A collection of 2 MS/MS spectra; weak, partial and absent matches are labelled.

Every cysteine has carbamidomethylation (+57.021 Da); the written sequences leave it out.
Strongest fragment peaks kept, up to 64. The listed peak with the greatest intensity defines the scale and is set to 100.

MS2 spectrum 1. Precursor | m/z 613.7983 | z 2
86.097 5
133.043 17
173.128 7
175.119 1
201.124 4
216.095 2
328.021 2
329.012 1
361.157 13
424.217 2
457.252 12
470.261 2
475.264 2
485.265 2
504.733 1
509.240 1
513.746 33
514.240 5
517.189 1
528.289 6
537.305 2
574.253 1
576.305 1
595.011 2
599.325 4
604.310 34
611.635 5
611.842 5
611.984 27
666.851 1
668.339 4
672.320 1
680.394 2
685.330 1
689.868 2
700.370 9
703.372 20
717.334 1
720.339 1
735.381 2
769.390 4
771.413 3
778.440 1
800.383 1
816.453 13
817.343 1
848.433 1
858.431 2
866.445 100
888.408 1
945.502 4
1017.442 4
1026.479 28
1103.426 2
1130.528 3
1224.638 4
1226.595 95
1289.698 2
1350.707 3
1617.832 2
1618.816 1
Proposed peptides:
1) SLCPTMLNYK [0.70]
2) SICPTMLNYK [0.30]
Precursor neutral mass: 1225.582 Da
Ion assignments for the first candidate: 424.217 y3 | 537.305 y4 | 668.339 y5 | 769.390 y6 | 866.445 y7 | 1026.479 y8 | 513.746 y8 2+ | 201.124 b2 | 361.157 b3 | 848.433 y7-H2O | 504.733 y8-H2O 2+ | 173.128 a2 | 1226.595 prec | 720.339 PTMLNY internal | 86.097 imm(L/I) | 133.043 imm(C(cam))

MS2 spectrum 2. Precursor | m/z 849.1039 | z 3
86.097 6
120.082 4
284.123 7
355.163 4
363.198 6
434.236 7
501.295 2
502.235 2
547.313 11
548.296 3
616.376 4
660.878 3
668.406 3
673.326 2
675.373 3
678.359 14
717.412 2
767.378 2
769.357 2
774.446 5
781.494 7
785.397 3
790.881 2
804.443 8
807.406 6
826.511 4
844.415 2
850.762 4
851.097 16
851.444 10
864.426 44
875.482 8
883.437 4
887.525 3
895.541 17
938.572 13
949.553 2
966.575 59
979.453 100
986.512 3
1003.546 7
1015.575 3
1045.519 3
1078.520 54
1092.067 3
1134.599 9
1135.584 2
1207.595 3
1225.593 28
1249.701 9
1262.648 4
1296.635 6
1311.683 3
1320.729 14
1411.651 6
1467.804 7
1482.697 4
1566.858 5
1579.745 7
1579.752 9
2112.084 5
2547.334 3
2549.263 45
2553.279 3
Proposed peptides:
1) GVRLELLNAPADAFVDGEMIASTR [0.70]
2) GVRLELINAPADAFVDGEMIASTR [0.30]
Precursor neutral mass: 2544.290 Da
Ion assignments for the first candidate: 363.198 y3 | 434.236 y4 | 547.313 y5 | 678.359 y6 | 807.406 y7 | 864.426 y8 | 979.453 y9 | 1078.520 y10 | 1225.593 y11 | 1296.635 y12 | 1411.651 y13 | 1482.697 y14 | 1579.745 y15 | 668.406 b6 | 781.494 b7 | 895.541 b8 | 966.575 b9 | 1249.701 b12 | 1320.729 b13 | 660.878 b13 2+ | 1467.804 b14 | 1566.858 b15 | 2112.084 b20 | 1092.067 b21 2+ | 1135.584 b22 2+ | 1207.595 y11-H2O | 949.553 b9-NH3 | 284.123 PAD internal | 355.163 APAD internal | 86.097 imm(L/I) | 120.082 imm(F)

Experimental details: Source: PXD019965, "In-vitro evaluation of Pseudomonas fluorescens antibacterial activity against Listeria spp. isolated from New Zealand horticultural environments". The sample was taken from Pseudomonas fluorescens. Pseudomonas fluorescens isolates from an apple packhouse that inhibit Listeria on solid media were profiled by whole-cell lysate proteomics to compare secretion system proteins, especially the type VI secretion system, among strains. Four strains were analysed. The sample: material: cells; medium: BHI broth; time: 24 h growth; extract: whole-cell lysate, tryptic digest. The proteins underwent trypsin digestion. Source instrument: TripleTOF 6600.